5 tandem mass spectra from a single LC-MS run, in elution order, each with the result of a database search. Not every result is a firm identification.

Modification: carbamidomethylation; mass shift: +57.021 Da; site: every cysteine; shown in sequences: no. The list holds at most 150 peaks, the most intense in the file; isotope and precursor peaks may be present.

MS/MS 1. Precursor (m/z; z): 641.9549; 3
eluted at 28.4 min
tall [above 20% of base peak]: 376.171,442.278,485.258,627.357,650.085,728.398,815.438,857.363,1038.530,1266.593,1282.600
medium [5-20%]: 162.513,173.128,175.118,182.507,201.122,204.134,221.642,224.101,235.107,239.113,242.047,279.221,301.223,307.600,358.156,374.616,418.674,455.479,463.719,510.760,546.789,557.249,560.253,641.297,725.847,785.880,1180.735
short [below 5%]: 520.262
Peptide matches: {"THHPSPMS(+79.97)PGSTGQPLGR": 0.95}
Modifications: phosphorylation on S8
Precursor mass error: -1.5 ppm
Matched intensity: 41%
Bond coverage: 9 of 17
Ions assigned:
y1+ 175.12
y4++ 221.64
b2+ 239.11
b3-H2O+ 358.16
b3+ 376.17
y4+ 442.28
y10++ 485.26
b5+ 560.25
y6+ 627.36
y15-H3PO4++ 725.85
y7+ 728.40
y8+ 815.44
b8-H3PO4+ 857.36
y11-H3PO4+ 1038.53

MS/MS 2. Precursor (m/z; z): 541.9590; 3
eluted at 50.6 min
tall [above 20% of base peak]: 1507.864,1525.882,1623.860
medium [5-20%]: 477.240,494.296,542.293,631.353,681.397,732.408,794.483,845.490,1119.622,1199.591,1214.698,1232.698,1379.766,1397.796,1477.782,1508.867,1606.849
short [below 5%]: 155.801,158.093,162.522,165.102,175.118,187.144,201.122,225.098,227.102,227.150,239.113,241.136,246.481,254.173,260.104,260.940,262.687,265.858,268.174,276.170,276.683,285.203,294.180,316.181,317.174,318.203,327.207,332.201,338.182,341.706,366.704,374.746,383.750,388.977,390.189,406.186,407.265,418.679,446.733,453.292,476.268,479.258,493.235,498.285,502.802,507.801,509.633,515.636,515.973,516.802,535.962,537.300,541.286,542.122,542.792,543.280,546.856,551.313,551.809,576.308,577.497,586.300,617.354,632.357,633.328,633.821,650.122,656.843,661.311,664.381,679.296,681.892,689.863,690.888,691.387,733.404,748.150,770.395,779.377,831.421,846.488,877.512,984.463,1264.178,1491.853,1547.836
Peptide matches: {"KRVS(+79.97)VELTHSLFK": 0.99}
Modifications: phosphorylation on S4
Precursor mass error: +0.4 ppm
Matched intensity: 40%
Bond coverage: 8 of 12
Ions assigned:
b4-H3PO4++ 227.15
b2-NH3+ 268.17
y2-H2O+ 276.17
b5-H3PO4++ 276.68
b2+ 285.20
y2+ 294.18
y5++ 316.18
internal HSL 338.18
y6++ 366.70
b6++ 390.19
y3+ 407.27
b7++ 446.73
b4-H3PO4+ 453.29
y8-NH3++ 479.26
y4+ 494.30
b9-H3PO4++ 516.80
prec-H2O+++ 535.96
y9++ 537.30
y5+ 631.35
y5+ isotope 632.36
b11-H2O++ 656.84
b6-H3PO4+ 681.40
y6+ 732.41
b6+ 779.38
b7-H3PO4+ 794.48
y7+ 845.49
y7+ isotope 846.49
b10-H3PO4+ 1119.62
b10-H2O+ 1199.59
b11-H3PO4+ 1232.70
b12-H3PO4+ 1379.77
y12-H3PO4+ 1397.80
prec+ 1623.86

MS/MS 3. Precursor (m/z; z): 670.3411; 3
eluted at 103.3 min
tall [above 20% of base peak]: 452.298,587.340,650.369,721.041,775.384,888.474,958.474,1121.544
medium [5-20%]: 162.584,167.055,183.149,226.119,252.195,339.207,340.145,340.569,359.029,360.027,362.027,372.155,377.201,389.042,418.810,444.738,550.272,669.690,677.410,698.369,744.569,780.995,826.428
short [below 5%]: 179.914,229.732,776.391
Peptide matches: {"RIS(+79.97)LPQLYDQQPITEK": 0.90}
Modifications: phosphorylation on S3
Precursor mass error: -0.8 ppm
Matched intensity: 70%
Bond coverage: 6 of 15
Ions assigned:
internal PQ 226.12
b6-H3PO4++ 339.21
y3+ 377.20
b7++ 444.74
b4-H3PO4+ 452.30
b4+ 550.27
y5+ 587.34
b6-H3PO4+ 677.41
y6-NH3+ 698.37
b6+ 775.38
b6+ isotope 776.39
y7-NH3+ 826.43
b7+ 888.47
y8+ 958.47
y9+ 1121.54

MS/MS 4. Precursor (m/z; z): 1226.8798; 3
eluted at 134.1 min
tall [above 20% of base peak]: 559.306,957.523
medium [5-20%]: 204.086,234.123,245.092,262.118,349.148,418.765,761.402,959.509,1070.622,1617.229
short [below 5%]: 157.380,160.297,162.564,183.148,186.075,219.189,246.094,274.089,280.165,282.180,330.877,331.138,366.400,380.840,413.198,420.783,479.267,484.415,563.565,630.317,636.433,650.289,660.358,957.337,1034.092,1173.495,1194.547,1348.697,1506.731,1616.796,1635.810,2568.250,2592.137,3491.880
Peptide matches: {"NFSPLATDIM(+15.99)SHTCGS(+79.97)LDESADYLPVTTPSVEK": 0.45, "NFSPLATDIM(+15.99)SHT(+79.97)CGSLDESADYLPVTTPSVEK": 0.25, "NFSPLATDIM(+15.99)S(+79.97)HTCGSLDESADYLPVTTPSVEK": 0.10, "other": 0.20}
The peaks do not settle the modification site.
Ions assigned for the first candidate:
a2+ 234.12
b2-NH3+ 245.09
b2-NH3+ isotope 246.09
b2+ 262.12
internal PLA 282.18
b3-H2O+ 331.14
b3+ 349.15
y9++ 479.27
y5+ 559.31
b6+ 630.32
y6+ 660.36
y7+ 761.40
y9+ 957.52
y10+ 1070.62
y22-H3PO4++ 1194.55
y12+ 1348.70
y29++ 1617.23
y15+ 1635.81

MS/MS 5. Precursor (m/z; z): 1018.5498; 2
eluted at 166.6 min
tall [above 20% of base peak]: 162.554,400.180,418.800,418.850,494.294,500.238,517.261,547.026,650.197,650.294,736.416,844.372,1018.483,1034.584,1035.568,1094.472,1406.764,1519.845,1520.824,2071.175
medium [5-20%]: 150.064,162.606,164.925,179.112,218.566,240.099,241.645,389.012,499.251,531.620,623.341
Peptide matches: {"TTTNVLGDSIGAGIIEFLSK": 0.90}
Modifications: none
Precursor mass error: +0.6 ppm
Matched intensity: 46%
Bond coverage: 6 of 19
Ions assigned:
b4-H2O+ 400.18
y4+ 494.29
b5-H2O+ 499.25
b5-NH3+ 500.24
b5+ 517.26
y5+ 623.34
y6+ 736.42
y10+ 1034.58
y14+ 1406.76
y15+ 1519.85

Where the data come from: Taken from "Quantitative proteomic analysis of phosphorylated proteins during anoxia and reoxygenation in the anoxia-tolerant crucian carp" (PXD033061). Organism(s): Carassius carassius. The sample was digested using trypsin. Mass spectrometer: Q Exactive.